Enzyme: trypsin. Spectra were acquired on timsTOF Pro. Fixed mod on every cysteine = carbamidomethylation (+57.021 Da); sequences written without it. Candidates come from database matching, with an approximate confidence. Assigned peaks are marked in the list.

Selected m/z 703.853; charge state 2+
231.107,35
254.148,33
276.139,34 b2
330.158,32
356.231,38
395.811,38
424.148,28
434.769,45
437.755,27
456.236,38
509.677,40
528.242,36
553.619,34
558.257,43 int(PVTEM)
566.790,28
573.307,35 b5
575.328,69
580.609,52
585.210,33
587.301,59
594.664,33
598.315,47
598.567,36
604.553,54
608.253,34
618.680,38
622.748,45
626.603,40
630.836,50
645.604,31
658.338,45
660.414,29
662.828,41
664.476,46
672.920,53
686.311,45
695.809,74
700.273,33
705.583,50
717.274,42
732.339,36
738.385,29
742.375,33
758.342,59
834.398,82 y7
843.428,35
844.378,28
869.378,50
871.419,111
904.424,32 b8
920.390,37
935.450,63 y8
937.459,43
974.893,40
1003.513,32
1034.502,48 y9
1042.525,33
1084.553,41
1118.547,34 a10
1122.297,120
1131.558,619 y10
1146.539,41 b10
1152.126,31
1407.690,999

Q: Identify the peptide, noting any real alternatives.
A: {"M[Oxidation]KPVTEMAEINK": "99%"}

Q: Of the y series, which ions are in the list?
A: y7, y8, y9 and y10.

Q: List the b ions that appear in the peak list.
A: b2, b5, b8 and b10.